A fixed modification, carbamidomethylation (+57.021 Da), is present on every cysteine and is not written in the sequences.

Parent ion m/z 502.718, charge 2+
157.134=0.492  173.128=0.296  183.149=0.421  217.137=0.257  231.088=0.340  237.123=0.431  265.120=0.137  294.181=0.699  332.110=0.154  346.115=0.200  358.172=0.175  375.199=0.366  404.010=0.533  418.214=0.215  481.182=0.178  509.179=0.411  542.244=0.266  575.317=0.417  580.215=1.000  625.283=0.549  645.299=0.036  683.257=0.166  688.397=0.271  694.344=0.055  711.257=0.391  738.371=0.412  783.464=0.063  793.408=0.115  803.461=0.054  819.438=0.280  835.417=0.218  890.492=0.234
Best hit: HADYAMFK, carrying a sodium ion in place of a proton (+21.982 Da) at an undetermined site - strong
Protein match: Fibrinogen gamma chain (fgg, A0A1S3RF10) | Taxon: Salmo salar | Measured neutral mass: 1003.421 Da
Annotated peaks:
294.181 → y2
346.115 → b3
509.179 → b4
580.215 → b5
711.257 → b6
481.182 → a4

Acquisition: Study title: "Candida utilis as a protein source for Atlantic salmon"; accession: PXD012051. This sample is of Salmo salar origin. Sample conditions: material: blood plasma. Digestion protease: trypsin. The instrument in this experiment was Q Exactive.